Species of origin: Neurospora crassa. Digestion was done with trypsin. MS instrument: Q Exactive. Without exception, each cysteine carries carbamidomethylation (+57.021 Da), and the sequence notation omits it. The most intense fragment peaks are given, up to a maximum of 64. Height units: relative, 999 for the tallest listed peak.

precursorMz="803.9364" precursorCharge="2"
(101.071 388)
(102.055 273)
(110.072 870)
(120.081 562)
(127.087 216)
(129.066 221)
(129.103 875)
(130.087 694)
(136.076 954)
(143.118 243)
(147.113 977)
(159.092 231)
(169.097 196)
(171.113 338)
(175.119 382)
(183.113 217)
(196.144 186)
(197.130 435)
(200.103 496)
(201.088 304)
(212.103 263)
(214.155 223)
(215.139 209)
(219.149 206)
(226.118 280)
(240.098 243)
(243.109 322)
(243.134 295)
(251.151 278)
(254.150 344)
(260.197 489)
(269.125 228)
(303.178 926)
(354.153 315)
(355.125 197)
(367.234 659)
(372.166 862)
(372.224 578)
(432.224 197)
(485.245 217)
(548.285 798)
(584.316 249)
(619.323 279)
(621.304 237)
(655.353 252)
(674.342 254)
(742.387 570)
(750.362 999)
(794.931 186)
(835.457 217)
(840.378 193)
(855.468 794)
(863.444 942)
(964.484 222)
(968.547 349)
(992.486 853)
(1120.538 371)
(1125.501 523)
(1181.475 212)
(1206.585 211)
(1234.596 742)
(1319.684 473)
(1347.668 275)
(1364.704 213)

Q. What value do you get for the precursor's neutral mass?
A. Taking the proton mass 1.00728 off the m/z and then multiplying by 2 gives 1605.858 Da.

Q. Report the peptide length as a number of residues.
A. Length: 13 residues.

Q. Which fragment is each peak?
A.
y1 +K	147.113
y2 +I	260.197
b4	548.285
b5 +A	619.323
b6 +M	750.362
b7 +L	863.444
b7++	432.224
b8 +E	992.486
b9 +Q	1120.538
b10 +N	1234.596
b11 +L	1347.668
b11++	674.342
y1-H2O	129.103
y1-NH3	130.087
y11-H2O	1319.684
precursor-H2O++	794.931
imm Q	101.071
imm E	102.055
imm Y	136.076

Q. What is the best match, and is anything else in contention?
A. RLYDAMLEQNLIK
Confidence: very strong
Other contenders: nothing close

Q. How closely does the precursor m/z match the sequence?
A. The m/z should be 803.9347 in theory, so the error is +2.1 ppm.

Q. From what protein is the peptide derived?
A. 26S proteasome non-ATPase regulatory subunit 11 (rpn-6, Q1K564), residues 326 to 338.

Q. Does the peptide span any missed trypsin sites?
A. Missed cleavages: 1; C-terminal to R1.